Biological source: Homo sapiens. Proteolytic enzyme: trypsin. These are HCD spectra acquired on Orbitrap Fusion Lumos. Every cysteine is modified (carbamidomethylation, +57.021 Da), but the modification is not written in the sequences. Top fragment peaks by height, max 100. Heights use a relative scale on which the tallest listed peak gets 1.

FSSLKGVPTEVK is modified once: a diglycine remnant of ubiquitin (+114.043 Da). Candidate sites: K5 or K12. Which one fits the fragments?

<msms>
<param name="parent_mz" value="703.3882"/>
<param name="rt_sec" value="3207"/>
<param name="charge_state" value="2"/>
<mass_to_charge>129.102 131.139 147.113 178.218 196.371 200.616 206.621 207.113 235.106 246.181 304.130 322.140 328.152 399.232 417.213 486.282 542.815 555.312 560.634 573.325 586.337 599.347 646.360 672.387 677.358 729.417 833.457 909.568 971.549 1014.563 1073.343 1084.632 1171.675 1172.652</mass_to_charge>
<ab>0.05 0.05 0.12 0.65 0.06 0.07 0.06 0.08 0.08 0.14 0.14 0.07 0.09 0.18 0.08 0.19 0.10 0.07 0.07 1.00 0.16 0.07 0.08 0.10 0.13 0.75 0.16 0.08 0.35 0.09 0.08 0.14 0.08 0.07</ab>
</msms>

The modification resides on K5; written in full, FSSLK(gg)GVPTEVK. For y5 at 573.325, y7 at 729.417 and b7 at 833.457, K5 gives a match and placement on K12 gives none.

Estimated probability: 99%
Peak labels: 129.10 is y1-H2O; 147.11 is y1; 207.11 is a2; 235.11 is b2; 246.18 is y2; 304.13 is b3-H2O; 322.14 is b3; 328.15 is PTE internal; 399.23 is K(gg)GV internal; 417.21 is b4-H2O; 486.28 is y8^2; 542.82 is y9^2; 555.31 is y5-H2O; 573.33 is y5; 586.34 is y10^2; 672.39 is y6; 677.36 is b5; 729.42 is y7; 833.46 is b7; 971.55 is y8; 1084.63 is y9; 1171.68 is y10